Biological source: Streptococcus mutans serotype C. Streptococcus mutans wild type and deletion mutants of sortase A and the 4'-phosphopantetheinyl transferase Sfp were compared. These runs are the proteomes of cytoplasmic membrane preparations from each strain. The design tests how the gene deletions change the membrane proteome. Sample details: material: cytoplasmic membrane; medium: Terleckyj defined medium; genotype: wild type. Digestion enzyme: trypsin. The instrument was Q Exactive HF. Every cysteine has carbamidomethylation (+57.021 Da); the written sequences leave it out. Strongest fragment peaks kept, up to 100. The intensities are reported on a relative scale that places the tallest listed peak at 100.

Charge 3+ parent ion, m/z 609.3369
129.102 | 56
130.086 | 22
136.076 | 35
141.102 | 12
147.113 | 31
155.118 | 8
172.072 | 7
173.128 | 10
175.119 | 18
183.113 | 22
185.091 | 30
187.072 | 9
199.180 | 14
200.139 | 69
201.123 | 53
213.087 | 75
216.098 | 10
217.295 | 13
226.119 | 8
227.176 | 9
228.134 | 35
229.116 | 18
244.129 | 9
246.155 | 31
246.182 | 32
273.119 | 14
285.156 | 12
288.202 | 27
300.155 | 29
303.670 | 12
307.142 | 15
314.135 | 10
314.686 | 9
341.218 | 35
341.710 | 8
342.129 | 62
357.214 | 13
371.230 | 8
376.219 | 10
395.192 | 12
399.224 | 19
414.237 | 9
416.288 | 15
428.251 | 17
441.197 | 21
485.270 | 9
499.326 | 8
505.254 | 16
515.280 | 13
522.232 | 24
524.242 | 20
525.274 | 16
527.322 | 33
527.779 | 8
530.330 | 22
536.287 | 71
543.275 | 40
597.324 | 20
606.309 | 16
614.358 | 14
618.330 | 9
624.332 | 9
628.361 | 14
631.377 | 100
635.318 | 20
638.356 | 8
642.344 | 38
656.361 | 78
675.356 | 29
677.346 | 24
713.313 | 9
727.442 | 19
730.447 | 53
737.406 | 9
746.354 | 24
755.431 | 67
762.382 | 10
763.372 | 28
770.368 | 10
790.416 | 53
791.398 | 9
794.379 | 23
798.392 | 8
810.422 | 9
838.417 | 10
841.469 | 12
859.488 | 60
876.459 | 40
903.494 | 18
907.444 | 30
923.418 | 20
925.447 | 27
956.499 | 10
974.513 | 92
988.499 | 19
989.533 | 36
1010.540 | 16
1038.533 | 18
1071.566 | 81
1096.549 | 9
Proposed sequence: IDKGELVPDEVTNGIVK
Match confidence: 0.99
Other possibilities: none in contention
PTMs: none
Chemical formula: C80H136N20O28
Monoisotopic mass: 1824.9833 Da
Mass error: +3.1 ppm
Backbone bonds with an ion: 14 of 16
Taxon: Streptococcus mutans
Specificity: one end was not made by the enzyme
Annotation: 147.113 [y1], 246.182 [y2], 416.288 [y4], 530.330 [y5], 631.377 [y6], 730.447 [y7], 859.488 [y8], 974.513 [y9], 1071.566 [y10], 536.287 [y10++], 229.116 [b2], 357.214 [b3], 414.237 [b4], 543.275 [b5], 656.361 [b6], 755.431 [b7], 1096.549 [b10], 129.102 [y1-H2O], 130.086 [y1-NH3], 614.358 [y6-NH3], 841.469 [y8-H2O], 956.499 [y9-H2O], 527.779 [y10-NH3++], 525.274 [b5-H2O], 638.356 [b6-H2O], 201.123 [a2], 515.280 [a5], 273.119 [TNG internal], 285.156 [NGI internal], 300.155 [GEL internal], 342.129 [PDE internal], 399.224 [GELV internal], 428.251 [KGEL internal], 441.197 [VPDE internal]